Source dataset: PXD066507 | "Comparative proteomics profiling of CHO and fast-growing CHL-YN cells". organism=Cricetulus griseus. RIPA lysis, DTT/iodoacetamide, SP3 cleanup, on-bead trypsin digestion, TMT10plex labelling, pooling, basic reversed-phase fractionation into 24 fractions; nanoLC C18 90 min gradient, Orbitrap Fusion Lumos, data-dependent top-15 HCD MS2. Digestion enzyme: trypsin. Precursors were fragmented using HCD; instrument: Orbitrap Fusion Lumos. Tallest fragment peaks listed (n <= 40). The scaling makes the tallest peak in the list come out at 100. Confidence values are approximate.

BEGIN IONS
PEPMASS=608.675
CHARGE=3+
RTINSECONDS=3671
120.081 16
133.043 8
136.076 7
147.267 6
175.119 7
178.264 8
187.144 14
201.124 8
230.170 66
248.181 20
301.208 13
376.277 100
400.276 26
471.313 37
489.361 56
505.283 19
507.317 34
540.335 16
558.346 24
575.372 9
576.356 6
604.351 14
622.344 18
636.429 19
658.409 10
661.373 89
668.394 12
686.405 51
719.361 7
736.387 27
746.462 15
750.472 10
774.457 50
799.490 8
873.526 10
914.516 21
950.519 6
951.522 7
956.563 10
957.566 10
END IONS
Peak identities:
120.08 → immonium F
133.04 → immonium C(cam)
230.17 → tag ion
301.21 → b1+
376.28 → y1+
400.28 → b2+
471.31 → b3+
489.36 → y2+
540.34 → b4-H2O+
558.35 → b4+
636.43 → y3+
658.41 → a5+
668.39 → b5-H2O+
686.41 → b5+
750.47 → y4+
799.49 → b6+
914.52 → b7+
Ranked matches:
  [TMT6plex]-AVASQLDC[Carbamidomethyl]NFLK[TMT6plex] (99%)
Explained intensity: 55%
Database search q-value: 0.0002
Observed mass: 1823.003 Da